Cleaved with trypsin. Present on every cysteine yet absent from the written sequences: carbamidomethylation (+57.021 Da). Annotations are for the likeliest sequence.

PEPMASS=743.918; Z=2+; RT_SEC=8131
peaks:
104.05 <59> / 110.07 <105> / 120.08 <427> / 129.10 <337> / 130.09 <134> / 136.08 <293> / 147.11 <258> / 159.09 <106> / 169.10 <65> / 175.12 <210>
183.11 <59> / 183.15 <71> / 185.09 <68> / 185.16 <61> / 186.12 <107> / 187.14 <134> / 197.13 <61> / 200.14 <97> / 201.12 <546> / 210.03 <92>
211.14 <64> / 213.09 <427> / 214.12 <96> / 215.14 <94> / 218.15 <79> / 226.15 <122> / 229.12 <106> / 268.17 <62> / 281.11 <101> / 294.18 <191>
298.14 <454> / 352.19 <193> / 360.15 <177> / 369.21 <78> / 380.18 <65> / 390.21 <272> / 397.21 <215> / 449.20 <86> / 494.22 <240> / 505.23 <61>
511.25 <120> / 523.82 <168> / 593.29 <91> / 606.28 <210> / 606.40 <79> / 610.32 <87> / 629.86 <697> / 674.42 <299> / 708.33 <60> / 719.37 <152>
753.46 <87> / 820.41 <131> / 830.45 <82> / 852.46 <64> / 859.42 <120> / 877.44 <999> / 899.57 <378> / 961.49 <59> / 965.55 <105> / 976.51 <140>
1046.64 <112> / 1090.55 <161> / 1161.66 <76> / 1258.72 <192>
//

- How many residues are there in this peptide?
  Number of residues: 13.

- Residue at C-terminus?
  That is lysine (K).

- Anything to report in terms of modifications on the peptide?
  No, nothing to report.

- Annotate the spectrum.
  147.11	y1
294.18	y2
674.42	y6
899.57	y8
1046.64	y9
523.82	y9++
1161.66	y10
1258.72	y11
629.86	y11++
229.12	b2
129.10	y1-H2O
130.09	y1-NH3
201.12	a2
268.17	internal-PGI
360.15	internal-PDF
606.40	internal-PKPGII
120.08	immonium F

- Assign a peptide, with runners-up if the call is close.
  DIPDFPKPGIIFK
Conf.: 0.99